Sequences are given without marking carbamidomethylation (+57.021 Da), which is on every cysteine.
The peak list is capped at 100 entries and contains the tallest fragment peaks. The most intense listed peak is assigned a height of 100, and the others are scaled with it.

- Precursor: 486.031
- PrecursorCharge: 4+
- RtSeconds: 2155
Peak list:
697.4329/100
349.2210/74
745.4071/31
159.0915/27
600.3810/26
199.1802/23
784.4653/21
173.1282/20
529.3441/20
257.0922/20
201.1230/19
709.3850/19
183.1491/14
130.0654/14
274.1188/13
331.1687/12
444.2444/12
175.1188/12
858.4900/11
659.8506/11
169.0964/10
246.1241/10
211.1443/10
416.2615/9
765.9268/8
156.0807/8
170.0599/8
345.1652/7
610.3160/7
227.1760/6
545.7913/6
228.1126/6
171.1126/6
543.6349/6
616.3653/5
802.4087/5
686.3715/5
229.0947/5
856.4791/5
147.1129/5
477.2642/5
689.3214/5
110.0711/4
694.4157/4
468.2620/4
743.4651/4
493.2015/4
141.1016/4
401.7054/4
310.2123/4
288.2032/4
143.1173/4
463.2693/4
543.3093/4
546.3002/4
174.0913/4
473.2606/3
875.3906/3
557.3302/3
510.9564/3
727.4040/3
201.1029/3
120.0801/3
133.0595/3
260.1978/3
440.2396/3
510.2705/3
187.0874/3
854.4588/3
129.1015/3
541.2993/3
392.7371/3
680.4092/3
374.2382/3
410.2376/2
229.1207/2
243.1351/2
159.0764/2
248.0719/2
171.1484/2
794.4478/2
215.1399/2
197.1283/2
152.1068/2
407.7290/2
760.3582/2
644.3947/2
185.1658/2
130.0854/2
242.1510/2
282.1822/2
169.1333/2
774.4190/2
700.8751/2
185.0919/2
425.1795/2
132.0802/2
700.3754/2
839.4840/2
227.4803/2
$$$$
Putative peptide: SLLPIVVEHVTSHTRPR - 99%
Modified residues: none
Formula: C86H145N27O24
Theoretical neutral mass: 1940.0956 Da
Explained intensity: 17%
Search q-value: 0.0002
Protein match: MYB binding protein 1a (MYBBP1A, E1BKX3)
Protein positions: 1022-1038
Residues whose order the peaks leave open: S1-L2, T11-P16
Peak labels: 110.0711 imm H, 173.1282 a2, 175.1188 y1, 201.1230 b2, 407.7290 y14++++, 440.2396 y11+++, 468.2620 y8-H2O++, 473.2606 y12+++, 477.2642 y8++, 510.9564 y13+++, 543.3093 y14+++, 545.7913 y9++, 610.3160 y10++, 659.8506 y11++, 700.3754 y12-H2O++, 700.8751 y12-NH3++, 709.3850 y12++, 765.9268 y13++, 854.4588 y7

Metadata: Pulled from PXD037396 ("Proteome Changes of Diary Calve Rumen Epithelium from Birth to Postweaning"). Source species: Bos taurus. Sample details: strain: Holstein; material: rumen epithelium. Enzyme: trypsin. Instrument: Q Exactive HF (fragmentation by HCD).